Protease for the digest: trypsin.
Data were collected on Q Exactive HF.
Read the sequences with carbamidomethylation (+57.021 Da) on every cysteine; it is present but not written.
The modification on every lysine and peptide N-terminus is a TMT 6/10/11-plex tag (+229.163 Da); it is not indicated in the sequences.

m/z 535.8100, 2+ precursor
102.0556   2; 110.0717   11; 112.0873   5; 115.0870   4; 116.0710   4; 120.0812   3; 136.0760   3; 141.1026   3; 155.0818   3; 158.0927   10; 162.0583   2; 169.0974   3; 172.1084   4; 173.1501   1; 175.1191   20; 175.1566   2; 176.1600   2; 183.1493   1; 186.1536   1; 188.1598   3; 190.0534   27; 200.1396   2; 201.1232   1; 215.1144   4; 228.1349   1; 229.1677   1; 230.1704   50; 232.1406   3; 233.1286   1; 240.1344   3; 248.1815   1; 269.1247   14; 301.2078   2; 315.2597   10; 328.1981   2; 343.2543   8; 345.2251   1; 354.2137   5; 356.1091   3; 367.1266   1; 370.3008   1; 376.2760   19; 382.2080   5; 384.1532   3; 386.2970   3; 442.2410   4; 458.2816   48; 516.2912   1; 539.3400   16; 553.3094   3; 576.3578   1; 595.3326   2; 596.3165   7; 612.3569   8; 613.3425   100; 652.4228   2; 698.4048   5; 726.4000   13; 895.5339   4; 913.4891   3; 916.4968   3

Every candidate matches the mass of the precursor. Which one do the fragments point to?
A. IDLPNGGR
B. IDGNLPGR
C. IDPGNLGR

Choice C, IDPGNLGR.

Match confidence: strong, 90%
Peak annotations: 112.09 [immonium R-17], 155.08 [PG internal], 158.09 [y1-17], 175.12 [y1], 200.14 [NL-28 internal], 215.11 [y2-17], 228.13 [NL internal], 230.17 [whole tag], 232.14 [y2], 269.12 [PGN internal], 315.26 [a1], 328.20 [y3-17], 343.25 [b1], 345.23 [y3], 382.21 [PGNL internal], 384.15 [DPGN internal], 442.24 [y4-17], 458.28 [b2], 516.29 [y5], 596.32 [y6-17], 612.36 [b4], 613.34 [y6], 698.40 [a5], 726.40 [b5]